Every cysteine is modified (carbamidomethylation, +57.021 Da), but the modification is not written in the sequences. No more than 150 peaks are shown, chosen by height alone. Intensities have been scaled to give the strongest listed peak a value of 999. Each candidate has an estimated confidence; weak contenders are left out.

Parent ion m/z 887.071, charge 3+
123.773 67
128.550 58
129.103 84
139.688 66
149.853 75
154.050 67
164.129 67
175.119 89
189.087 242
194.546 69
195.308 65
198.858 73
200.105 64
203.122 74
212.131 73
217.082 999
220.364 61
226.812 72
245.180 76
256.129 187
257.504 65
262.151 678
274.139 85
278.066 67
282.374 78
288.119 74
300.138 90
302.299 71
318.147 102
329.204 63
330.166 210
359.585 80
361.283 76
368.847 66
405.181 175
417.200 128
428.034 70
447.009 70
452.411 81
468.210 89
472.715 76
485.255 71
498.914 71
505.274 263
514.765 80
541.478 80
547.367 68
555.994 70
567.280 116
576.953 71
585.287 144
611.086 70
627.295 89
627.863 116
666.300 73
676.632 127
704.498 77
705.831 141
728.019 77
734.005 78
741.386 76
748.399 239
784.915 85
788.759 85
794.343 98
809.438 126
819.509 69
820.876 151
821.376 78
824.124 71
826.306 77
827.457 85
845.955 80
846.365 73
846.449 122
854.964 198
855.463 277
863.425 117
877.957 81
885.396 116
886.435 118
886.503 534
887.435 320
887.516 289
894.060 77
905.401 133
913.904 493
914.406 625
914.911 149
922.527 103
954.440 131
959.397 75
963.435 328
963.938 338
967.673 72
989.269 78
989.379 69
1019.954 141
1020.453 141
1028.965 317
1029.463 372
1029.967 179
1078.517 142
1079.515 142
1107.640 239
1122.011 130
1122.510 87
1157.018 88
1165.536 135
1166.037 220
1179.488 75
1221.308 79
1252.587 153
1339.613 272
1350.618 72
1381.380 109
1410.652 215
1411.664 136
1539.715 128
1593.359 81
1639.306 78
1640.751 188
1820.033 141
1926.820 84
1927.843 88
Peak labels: 175.12 y1; 262.15 y2; 505.27 y4; 748.40 y6; 863.43 y7; 1078.52 y9; 1165.54 y10; 1252.59 y11; 1339.61 y12; 1410.65 y13; 705.83 y13++; 1539.72 y14; 1640.75 y15; 820.88 y15++; 885.40 y16++; 913.90 y17++; 963.44 y18++; 1028.97 y19++; 1122.01 y21++; 217.08 b2; 330.17 b3; 417.20 b4; 905.40 y17-NH3++; 954.44 y18-H2O++; 1019.95 y19-H2O++; 1157.02 y22-NH3++; 585.29 b6-H2O; 189.09 a2; 256.13 internal-SSV-H2O; 274.14 internal-SSV; 288.12 internal-GET; 300.14 internal-SVM-H2O; 318.15 internal-SVM; 405.18 internal-SSVM; 821.38 y15++ isotope; 914.41 y17++ isotope; 914.91 y17++ 2nd isotope; 963.94 y18++ isotope; 1020.45 y19-H2O++ isotope; 1029.46 y19++ isotope; 1029.97 y19++ 2nd isotope; 1079.52 y9 isotope; 1122.51 y21++ isotope; 1411.66 y13 isotope
Best match: SEISSVMVGETEASSSSQDKDKDSR - 0.99
Mods: none; Formula: C104H175N31O48S; Explained intensity: 54%; Bond coverage: 19 of 24; Source protein: Serine/threonine-protein phosphatase 4 regulatory subunit 2 (PPP4R2, Q9NY27); Species: Homo sapiens; Neutral mass: 2658.191 Da

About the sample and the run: Species sampled: Homo sapiens. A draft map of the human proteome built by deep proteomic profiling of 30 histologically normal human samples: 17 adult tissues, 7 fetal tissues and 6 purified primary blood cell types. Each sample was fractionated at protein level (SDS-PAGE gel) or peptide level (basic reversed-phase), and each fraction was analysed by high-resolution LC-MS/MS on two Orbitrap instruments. Sample conditions: clinical group: histologically normal; time: fetal; material: ovary; extract: basic reversed-phase peptide fractionation; method: basic reversed-phase fractionation, LTQ Orbitrap Elite; fraction: 19. The fragments were produced by HCD.